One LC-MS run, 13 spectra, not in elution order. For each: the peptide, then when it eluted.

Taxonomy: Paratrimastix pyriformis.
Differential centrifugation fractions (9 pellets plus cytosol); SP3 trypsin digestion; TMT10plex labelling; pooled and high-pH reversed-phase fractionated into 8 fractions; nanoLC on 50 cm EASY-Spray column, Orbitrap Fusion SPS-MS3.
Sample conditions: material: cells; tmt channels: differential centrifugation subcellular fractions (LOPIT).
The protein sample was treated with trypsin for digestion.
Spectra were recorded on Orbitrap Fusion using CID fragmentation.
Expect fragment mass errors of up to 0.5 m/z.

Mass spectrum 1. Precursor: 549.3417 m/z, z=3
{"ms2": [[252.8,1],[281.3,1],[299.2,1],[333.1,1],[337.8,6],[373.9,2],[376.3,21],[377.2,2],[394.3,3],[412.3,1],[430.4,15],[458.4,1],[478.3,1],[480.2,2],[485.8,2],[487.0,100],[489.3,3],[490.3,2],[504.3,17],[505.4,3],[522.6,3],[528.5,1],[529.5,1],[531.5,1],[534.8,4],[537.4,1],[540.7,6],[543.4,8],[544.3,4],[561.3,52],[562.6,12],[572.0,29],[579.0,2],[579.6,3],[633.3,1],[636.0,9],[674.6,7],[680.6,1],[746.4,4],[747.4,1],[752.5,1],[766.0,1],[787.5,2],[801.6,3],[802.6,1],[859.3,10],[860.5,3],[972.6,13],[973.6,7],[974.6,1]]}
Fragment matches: [(376.3, "y1 +K[+229.1629]"), (504.3, "y2 +Q"), (561.3, "y3 +G"), (337.8, "y4^2 +L"), (394.3, "y5^2 +L"), (746.4, "b5"), (373.9, "b5^2"), (430.4, "b6^2 +L"), (972.6, "b7 +L"), (487.0, "b7^2"), (572.0, "b9^2 +LG"), (636.0, "b10^2 +Q"), (377.2, "y1 isotope"), (505.4, "y2 isotope"), (747.4, "b5 isotope"), (973.6, "b7 isotope")]
Best match: [+229.1629]-MGQSLLLLGQK[+229.1629] - very high
RT (min): 121.7

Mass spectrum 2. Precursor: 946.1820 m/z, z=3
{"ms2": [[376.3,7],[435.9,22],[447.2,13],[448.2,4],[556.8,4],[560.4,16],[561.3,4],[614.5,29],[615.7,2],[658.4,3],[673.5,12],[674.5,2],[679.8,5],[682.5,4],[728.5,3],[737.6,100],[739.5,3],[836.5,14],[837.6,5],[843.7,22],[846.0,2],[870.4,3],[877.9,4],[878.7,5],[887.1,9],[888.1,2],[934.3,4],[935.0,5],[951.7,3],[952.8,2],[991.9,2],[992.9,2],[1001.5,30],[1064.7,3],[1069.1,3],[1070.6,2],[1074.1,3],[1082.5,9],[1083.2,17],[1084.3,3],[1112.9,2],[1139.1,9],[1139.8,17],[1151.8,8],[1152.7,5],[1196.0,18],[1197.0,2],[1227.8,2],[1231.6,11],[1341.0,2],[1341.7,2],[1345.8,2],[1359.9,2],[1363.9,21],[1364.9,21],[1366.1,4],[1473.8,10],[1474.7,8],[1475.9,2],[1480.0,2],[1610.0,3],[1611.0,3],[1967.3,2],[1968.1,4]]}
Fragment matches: [(376.3, "y1 +K[+229.1629]"), (447.2, "y2 +A"), (560.4, "y3 +L"), (673.5, "y4 +L"), (836.5, "y5 +Y"), (951.7, "y6 +D"), (1064.7, "y7 +L"), (1151.8, "y8 +S"), (1363.9, "y10 +PD"), (682.5, "y10^2"), (1610.0, "y12 +MD"), (658.4, "b2 +[+229.1629]-AK[+229.1629]"), (870.4, "b4 +PD"), (435.9, "b4^2"), (1112.9, "b6 +LE"), (556.8, "b6^2"), (1227.8, "b7 +D"), (614.5, "b7^2"), (679.8, "b8^2 +M"), (1473.8, "b9 +D"), (737.6, "b9^2"), (843.7, "b11^2 +PD"), (887.1, "b12^2 +S"), (1001.5, "b14^2 +LD"), (1082.5, "b15^2 +Y"), (1139.1, "b16^2 +L"), (1196.0, "b17^2 +L"), (1231.6, "b18^2 +A"), (728.5, "b9-H2O^2"), (877.9, "b12-H2O^2"), (448.2, "y2 isotope"), (561.3, "y3 isotope"), (674.5, "y4 isotope"), (837.6, "y5 isotope"), (952.8, "y6 isotope"), (1152.7, "y8 isotope"), (1364.9, "y10 isotope"), (1474.7, "b9 isotope"), (1611.0, "y12 isotope")]
Best match: [+229.1629]-AK[+229.1629]PDLEDMDPDSLDYLLAK[+229.1629] - very high
RT (min): 141.4

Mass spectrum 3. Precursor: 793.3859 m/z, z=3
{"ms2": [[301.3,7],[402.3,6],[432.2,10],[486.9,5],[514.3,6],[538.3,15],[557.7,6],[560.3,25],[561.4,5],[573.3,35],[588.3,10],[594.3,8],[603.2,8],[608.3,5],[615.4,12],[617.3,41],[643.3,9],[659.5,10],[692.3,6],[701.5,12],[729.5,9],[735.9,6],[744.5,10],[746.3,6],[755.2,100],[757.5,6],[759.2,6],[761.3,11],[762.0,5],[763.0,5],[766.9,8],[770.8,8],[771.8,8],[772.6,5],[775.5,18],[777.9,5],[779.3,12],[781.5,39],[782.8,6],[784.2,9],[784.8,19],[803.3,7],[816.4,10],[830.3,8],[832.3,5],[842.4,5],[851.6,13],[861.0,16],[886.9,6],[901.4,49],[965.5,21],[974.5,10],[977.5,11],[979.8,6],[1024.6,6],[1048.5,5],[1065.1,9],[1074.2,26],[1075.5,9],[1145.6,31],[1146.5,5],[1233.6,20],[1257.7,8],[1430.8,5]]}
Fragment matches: [(588.3, "y6"), (659.5, "y7 +A"), (746.3, "y8 +S"), (977.5, "y11 +SSG"), (1048.5, "y12 +A"), (1145.6, "y13 +P"), (573.3, "y13^2"), (701.5, "b5"), (974.5, "b7 +C[+57.0215]L"), (1075.5, "b8 +T"), (538.3, "b8^2"), (1233.6, "b10 +GT"), (617.3, "b10^2"), (1024.6, "b20^2"), (1074.2, "b21^2 +V"), (514.3, "y5-NH3"), (729.5, "y8-NH3"), (643.3, "y15-H2O^2"), (901.4, "y20-H2O^2"), (692.3, "b12-H2O^2"), (735.9, "b13-H2O^2"), (779.3, "b14-H2O^2"), (851.6, "b16-H2O^2"), (886.9, "b17-H2O^2"), (1065.1, "b21-H2O^2"), (1146.5, "y13 isotope")]
Best match: [+229.1629]-EAEAAC[+57.0215]LTGTPASSGSAGEAVGR - very high
RT (min): 77.1

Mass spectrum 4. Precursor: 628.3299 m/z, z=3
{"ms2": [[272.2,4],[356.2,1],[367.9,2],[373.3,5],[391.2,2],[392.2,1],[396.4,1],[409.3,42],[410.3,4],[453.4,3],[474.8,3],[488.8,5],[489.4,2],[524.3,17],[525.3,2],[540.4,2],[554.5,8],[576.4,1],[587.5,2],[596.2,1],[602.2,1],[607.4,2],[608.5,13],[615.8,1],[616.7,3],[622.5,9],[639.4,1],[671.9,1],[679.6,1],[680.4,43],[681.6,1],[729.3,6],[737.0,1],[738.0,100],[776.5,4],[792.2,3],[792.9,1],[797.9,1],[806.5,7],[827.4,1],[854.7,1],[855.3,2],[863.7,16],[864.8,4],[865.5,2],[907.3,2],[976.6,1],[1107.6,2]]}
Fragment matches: [(272.2, "y2 +PR"), (409.3, "y3 +H"), (524.3, "y4 +D"), (776.5, "y6 +HD"), (453.4, "b4^2"), (488.8, "b5^2 +A"), (1107.6, "b6 +M"), (554.5, "b6^2"), (680.4, "b8^2 +HD"), (738.0, "b9^2 +D"), (806.5, "b10^2 +H"), (622.5, "p-H2O^3"), (410.3, "y3 isotope"), (525.3, "y4 isotope")]
Best match: [+229.1629]-K[+229.1629]FGNAMHDDHPR - very high
RT (min): 41.0

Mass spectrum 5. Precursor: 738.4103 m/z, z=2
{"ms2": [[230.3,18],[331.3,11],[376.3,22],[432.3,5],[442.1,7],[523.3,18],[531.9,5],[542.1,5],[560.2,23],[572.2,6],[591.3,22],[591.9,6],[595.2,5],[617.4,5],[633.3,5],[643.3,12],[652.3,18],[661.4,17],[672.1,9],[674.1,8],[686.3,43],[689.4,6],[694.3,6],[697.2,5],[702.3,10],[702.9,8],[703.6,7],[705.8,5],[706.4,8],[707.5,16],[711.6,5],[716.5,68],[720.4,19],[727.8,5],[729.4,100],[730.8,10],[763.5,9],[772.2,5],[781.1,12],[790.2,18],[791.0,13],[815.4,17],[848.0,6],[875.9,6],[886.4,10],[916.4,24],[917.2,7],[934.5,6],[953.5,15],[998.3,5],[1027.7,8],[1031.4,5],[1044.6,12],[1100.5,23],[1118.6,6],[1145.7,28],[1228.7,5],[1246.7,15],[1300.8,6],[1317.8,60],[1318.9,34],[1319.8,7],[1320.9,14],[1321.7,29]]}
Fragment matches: [(376.3, "y1 +K[+229.1629]"), (523.3, "y2 +F"), (686.3, "y3 +Y"), (815.4, "y4 +E"), (916.4, "y5 +T"), (1044.6, "y6 +Q"), (1145.7, "y7 +T"), (331.3, "b1 +[+229.1629]-T"), (432.3, "b2 +T"), (560.2, "b3 +Q"), (661.4, "b4 +T"), (790.2, "b5 +E"), (953.5, "b6 +Y"), (1100.5, "b7 +F"), (542.1, "b3-H2O"), (643.3, "b4-H2O"), (633.3, "a4"), (729.4, "p-H2O^2")]
Best match: [+229.1629]-TTQTEYFK[+229.1629] - very high
RT (min): 72.8

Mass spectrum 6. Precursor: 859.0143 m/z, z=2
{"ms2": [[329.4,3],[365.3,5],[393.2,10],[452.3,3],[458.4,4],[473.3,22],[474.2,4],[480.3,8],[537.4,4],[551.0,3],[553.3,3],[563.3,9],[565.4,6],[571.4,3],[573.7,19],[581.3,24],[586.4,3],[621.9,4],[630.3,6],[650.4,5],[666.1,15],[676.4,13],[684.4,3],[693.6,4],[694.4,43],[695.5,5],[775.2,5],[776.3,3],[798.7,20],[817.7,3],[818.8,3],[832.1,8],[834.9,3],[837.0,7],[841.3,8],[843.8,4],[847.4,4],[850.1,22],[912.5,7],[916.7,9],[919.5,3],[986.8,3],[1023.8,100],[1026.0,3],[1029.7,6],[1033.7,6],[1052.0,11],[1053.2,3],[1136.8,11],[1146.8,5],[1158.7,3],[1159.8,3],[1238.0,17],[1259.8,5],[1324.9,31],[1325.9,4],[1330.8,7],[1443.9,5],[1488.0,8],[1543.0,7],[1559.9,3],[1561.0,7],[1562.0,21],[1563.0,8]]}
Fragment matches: [(458.4, "y4"), (571.4, "y5 +L"), (684.4, "y6 +L"), (798.7, "y7 +N"), (1023.8, "y9 +PQ"), (1136.8, "y10 +L"), (1238.0, "y11 +T"), (1324.9, "y12 +S"), (393.2, "b1 +[+229.1629]-Y"), (480.3, "b2 +S"), (581.3, "b3 +T"), (694.4, "b4 +L"), (919.5, "b6 +PQ"), (1033.7, "b7 +N"), (1146.8, "b8 +L"), (1259.8, "b9 +L"), (1330.8, "b10 +A"), (1443.9, "b11 +L"), (1543.0, "b12 +V"), (563.3, "b3-H2O"), (676.4, "b4-H2O"), (365.3, "a1"), (452.3, "a2"), (850.1, "p-H2O^2"), (695.5, "b4 isotope"), (1325.9, "y12 isotope")]
Best match: [+229.1629]-YSTLPQNLLALVR - very high
RT (min): 143.4

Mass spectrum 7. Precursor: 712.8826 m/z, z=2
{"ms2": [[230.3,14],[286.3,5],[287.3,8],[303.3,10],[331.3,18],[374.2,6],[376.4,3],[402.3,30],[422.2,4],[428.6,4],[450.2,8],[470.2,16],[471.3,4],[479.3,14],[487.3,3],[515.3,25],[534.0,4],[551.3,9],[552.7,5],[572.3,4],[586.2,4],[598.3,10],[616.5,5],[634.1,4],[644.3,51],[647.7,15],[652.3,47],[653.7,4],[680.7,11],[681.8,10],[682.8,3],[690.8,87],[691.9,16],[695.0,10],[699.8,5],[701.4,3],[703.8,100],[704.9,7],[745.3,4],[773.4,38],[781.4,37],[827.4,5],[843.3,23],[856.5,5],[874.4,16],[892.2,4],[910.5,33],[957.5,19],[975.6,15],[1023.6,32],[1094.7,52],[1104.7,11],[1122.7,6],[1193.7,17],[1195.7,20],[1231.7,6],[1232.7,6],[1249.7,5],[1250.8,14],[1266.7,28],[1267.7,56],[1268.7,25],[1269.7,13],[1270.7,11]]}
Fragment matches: [(450.2, "y4"), (551.3, "y5 +T"), (652.3, "y6 +T"), (781.4, "y7 +E"), (910.5, "y8 +E"), (1023.6, "y9 +L"), (1094.7, "y10 +A"), (331.3, "b1 +[+229.1629]-T"), (402.3, "b2 +A"), (515.3, "b3 +L"), (644.3, "b4 +E"), (773.4, "b5 +E"), (874.4, "b6 +T"), (975.6, "b7 +T"), (1122.7, "b8 +F"), (1193.7, "b9 +A"), (1250.8, "b10 +G"), (286.3, "y3-NH3"), (856.5, "b6-H2O"), (957.5, "b7-H2O"), (374.2, "a2"), (487.3, "a3"), (616.5, "a4"), (303.3, "y3 or a1"), (703.8, "p-H2O^2")]
Best match: [+229.1629]-TALEETTFAGR - very high
RT (min): 78.8

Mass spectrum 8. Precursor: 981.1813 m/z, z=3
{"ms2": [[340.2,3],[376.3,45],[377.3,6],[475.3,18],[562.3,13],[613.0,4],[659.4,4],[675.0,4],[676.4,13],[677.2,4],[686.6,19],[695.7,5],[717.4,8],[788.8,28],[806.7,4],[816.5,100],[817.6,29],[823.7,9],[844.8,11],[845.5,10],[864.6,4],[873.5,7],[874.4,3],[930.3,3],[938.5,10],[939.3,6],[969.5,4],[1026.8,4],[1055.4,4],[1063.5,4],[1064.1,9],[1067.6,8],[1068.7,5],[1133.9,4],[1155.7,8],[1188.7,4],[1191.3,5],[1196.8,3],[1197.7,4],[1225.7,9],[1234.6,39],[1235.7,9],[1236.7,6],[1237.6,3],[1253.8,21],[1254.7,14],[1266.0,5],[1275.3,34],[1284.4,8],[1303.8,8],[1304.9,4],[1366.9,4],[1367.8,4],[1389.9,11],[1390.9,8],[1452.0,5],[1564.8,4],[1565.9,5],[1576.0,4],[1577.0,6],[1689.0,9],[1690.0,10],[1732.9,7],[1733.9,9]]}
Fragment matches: [(376.3, "y1 +K[+229.1629]"), (475.3, "y2 +V"), (562.3, "y3 +S"), (676.4, "y4 +N"), (823.7, "y5 +F"), (938.5, "y6 +D"), (1067.6, "y7 +E"), (1253.8, "y9 +GE"), (1366.9, "y10 +L"), (1063.5, "y16^2"), (717.4, "b5"), (816.5, "b6 +V"), (1026.8, "b8 +PL"), (1155.7, "b9 +E"), (1389.9, "b11 +SF"), (1576.0, "b12 +W"), (788.8, "b12^2"), (1689.0, "b13 +L"), (844.8, "b13^2"), (873.5, "b14^2 +G"), (1234.6, "b20^2"), (659.4, "y4-NH3"), (686.6, "b11-H2O^2"), (864.6, "b14-H2O^2"), (377.3, "y1 isotope"), (677.2, "y4 isotope"), (817.6, "b6 isotope"), (939.3, "y6 isotope"), (1068.7, "y7 isotope"), (1254.7, "y9 isotope"), (1367.8, "y10 isotope"), (1390.9, "b11 isotope"), (1690.0, "b13 isotope")]
Best match: [+229.1629]-ISESAVPLESFWLGEEDFNSVK[+229.1629] - very high
RT (min): 164.4

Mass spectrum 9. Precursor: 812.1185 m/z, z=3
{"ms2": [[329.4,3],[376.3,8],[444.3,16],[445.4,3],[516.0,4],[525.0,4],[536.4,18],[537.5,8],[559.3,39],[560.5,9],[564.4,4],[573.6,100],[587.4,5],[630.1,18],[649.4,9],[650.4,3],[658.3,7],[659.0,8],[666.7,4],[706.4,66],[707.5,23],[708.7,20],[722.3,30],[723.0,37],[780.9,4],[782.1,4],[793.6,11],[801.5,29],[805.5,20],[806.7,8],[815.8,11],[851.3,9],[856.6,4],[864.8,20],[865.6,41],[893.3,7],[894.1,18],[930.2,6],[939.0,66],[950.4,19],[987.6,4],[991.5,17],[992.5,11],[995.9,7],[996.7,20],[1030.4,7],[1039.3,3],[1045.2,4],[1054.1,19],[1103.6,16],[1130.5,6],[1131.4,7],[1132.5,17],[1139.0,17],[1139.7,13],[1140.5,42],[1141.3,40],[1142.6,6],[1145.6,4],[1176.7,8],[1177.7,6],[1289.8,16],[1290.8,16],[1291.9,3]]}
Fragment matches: [(376.3, "y1 +K[+229.1629]"), (536.4, "y2 +C[+57.0215]"), (649.4, "y3 +L"), (706.4, "y4 +G"), (805.5, "y5 +V"), (991.5, "y6 +W"), (1176.7, "y8 +GQ"), (1289.8, "y9 +L"), (939.0, "y12^2 +NK[+229.1629]D"), (329.4, "b1 +[+229.1629]-V"), (444.3, "b2 +D"), (559.3, "b3 +D"), (516.0, "b5^2 +NK[+229.1629]"), (1145.6, "b6 +D"), (573.6, "b6^2"), (630.1, "b7^2 +L"), (722.3, "b9^2 +GQ"), (815.8, "b10^2 +W"), (950.4, "b13^2 +VGL"), (445.4, "b2 isotope"), (537.5, "y2 isotope"), (650.4, "y3 isotope"), (707.5, "y4 isotope"), (806.7, "y5 isotope"), (992.5, "y6 isotope"), (1177.7, "y8 isotope"), (1290.8, "y9 isotope")]
Best match: [+229.1629]-VDDNK[+229.1629]DLGQWVGLC[+57.0215]K[+229.1629] - very high
RT (min): 114.5

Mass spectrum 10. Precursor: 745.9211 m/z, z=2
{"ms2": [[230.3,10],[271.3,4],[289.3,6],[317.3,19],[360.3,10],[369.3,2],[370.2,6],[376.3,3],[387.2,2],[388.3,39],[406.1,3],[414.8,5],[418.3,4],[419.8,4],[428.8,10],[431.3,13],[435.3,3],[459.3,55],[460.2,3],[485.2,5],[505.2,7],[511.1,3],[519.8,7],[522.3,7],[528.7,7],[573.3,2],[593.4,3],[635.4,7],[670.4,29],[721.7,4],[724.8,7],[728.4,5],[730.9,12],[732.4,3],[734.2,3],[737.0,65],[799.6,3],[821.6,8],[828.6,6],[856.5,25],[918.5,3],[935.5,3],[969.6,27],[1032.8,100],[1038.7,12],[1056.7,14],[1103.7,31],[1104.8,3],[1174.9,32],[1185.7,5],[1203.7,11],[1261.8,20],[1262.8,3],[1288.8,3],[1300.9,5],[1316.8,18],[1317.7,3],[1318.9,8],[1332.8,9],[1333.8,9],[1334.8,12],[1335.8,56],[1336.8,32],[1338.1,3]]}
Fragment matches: [(435.3, "y3 +FLR"), (522.3, "y4 +S"), (635.4, "y5 +L"), (821.6, "y6 +W"), (1032.8, "y8 +PN"), (1103.7, "y9 +A"), (1174.9, "y10 +A"), (317.3, "b1 +[+229.1629]-S"), (388.3, "b2 +A"), (459.3, "b3 +A"), (670.4, "b5 +PN"), (856.5, "b6 +W"), (969.6, "b7 +L"), (1056.7, "b8 +S"), (1203.7, "b9 +F"), (1316.8, "b10 +L"), (271.3, "y2-NH3"), (418.3, "y3-NH3"), (918.5, "y7-NH3"), (370.2, "b2-H2O"), (1038.7, "b8-H2O"), (1185.7, "b9-H2O"), (289.3, "a1"), (360.3, "a2"), (431.3, "a3"), (828.6, "a6"), (1288.8, "a10"), (737.0, "p-H2O^2"), (460.2, "b3 isotope"), (1104.8, "y9 isotope"), (1317.7, "b10 isotope")]
Best match: [+229.1629]-SAAPNWLSFLR - very high
RT (min): 135.8

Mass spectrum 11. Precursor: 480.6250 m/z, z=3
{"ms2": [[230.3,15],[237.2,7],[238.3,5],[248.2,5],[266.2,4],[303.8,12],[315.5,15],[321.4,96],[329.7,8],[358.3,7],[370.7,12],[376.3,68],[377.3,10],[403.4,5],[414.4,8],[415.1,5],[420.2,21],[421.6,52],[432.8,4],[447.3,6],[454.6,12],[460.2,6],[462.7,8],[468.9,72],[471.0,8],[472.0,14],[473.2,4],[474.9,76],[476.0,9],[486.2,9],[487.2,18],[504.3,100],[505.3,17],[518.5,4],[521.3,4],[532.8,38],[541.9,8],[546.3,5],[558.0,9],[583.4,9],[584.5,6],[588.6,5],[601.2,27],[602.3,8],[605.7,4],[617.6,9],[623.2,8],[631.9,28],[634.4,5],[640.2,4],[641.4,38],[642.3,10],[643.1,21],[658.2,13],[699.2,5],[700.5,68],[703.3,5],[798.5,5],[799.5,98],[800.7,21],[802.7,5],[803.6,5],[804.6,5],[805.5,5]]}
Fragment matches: [(376.3, "y1 +K[+229.1629]"), (504.3, "y2 +Q"), (641.4, "y3 +H"), (321.4, "y3^2"), (370.7, "y4^2 +V"), (420.2, "y5^2 +V"), (601.2, "b3 +[+229.1629]-LEE"), (700.5, "b4 +V"), (799.5, "b5 +V"), (468.9, "b6^2 +H"), (532.8, "b7^2 +Q"), (583.4, "b3-H2O"), (474.9, "p-H2O^3"), (377.3, "y1 isotope"), (505.3, "y2 isotope"), (602.3, "b3 isotope"), (642.3, "y3 isotope"), (800.7, "b5 isotope")]
Best match: [+229.1629]-LEEVVHQK[+229.1629] - very high
RT (min): 68.4

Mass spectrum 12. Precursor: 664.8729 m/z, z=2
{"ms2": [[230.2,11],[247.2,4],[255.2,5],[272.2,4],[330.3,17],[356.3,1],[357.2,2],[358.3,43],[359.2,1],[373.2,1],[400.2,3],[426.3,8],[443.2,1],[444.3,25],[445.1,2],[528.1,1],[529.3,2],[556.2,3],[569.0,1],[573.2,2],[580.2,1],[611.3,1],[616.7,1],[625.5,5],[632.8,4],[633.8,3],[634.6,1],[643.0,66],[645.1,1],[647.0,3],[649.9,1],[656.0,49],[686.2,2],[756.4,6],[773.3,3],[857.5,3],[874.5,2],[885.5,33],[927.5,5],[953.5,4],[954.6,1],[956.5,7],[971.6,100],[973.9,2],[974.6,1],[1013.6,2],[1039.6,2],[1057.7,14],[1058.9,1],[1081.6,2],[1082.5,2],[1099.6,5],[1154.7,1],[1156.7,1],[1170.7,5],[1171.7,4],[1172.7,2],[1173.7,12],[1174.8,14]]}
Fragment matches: [(272.2, "y2 +PR"), (373.2, "y3 +T"), (444.3, "y4 +A"), (573.2, "y5 +E"), (773.3, "y7 +SL"), (971.6, "y9 +PT"), (358.3, "b1 +[+229.1629]-Q"), (885.5, "b6"), (956.5, "b7 +A"), (1057.7, "b8 +T"), (255.2, "y2-NH3"), (426.3, "y4-H2O"), (953.5, "y9-H2O"), (625.5, "b4-H2O"), (330.3, "a1"), (656.0, "p-H2O^2"), (359.2, "b1 isotope"), (445.1, "y4 isotope"), (954.6, "y9-H2O isotope")]
Best match: [+229.1629]-QPTSLEATPR - very high
RT (min): 56.3

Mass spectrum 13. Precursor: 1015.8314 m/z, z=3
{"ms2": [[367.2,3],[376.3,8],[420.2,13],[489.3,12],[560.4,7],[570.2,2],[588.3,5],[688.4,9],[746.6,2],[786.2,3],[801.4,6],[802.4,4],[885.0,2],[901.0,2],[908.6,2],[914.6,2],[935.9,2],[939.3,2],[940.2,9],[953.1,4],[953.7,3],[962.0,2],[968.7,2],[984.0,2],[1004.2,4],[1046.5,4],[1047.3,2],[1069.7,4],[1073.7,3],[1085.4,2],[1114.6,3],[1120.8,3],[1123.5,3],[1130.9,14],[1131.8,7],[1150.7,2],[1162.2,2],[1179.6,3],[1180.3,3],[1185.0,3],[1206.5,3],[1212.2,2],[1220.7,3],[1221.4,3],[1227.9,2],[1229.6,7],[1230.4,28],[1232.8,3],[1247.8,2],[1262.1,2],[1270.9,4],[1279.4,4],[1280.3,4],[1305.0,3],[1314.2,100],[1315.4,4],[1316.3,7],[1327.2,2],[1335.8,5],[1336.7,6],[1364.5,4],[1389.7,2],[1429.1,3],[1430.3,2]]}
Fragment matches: [(376.3, "y1 +K[+229.1629]"), (489.3, "y2 +L"), (560.4, "y3 +A"), (688.4, "y4 +Q"), (801.4, "y5 +L"), (939.3, "y14^2"), (1046.5, "y16^2 +TL"), (1130.9, "y18^2 +PA"), (1229.6, "y20^2 +PT"), (420.2, "b3 +[+42.0106]-M[+15.9949]ET"), (588.3, "b5 +PA"), (786.2, "b7 +PT"), (1179.6, "b21^2"), (1335.8, "b24^2 +QAL"), (570.2, "b5-H2O"), (802.4, "y5 isotope")]
Best match: [+42.0106]-M[+15.9949]ETPAPTPATLGEDQC[+57.0215]C[+57.0215]DLVLQALK[+229.1629] - very high
RT (min): 158.0